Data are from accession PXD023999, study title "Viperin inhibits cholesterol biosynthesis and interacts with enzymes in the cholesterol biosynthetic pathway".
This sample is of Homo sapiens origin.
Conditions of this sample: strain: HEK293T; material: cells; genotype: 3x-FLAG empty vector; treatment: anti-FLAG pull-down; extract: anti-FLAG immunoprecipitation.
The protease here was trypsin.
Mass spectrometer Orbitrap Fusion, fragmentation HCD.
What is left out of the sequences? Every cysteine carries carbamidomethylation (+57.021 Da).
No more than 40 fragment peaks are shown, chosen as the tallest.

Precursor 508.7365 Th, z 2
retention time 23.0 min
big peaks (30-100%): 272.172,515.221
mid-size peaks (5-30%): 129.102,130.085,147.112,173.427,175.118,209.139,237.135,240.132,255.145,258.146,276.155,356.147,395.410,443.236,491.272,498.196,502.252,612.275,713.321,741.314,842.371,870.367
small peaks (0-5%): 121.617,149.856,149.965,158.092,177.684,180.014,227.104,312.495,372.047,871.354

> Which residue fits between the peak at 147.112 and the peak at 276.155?
Taking the difference yields 129.043, in agreement with glutamate (E), residue mass 129.043.

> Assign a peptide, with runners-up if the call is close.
{"REGGDPEEK": "99%"}

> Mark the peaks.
[(147.11, "y1"), (276.16, "y2"), (502.25, "y4"), (515.22, "b5"), (612.28, "b6"), (741.31, "b7"), (870.37, "b8"), (129.10, "y1-H2O"), (130.09, "y1-NH3"), (258.15, "y2-H2O"), (713.32, "y7-H2O"), (498.20, "b5-NH3"), (227.10, "int. PE"), (356.15, "int. PEE")]

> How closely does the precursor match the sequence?
Calculated m/z: 508.7358; error: +1.4 ppm.

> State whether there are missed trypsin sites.
Cleavage did not occur after R1; the total is 1.

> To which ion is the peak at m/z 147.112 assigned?
Assignment for m/z 147.112: y1, i.e. the last residue (K), charge 1+.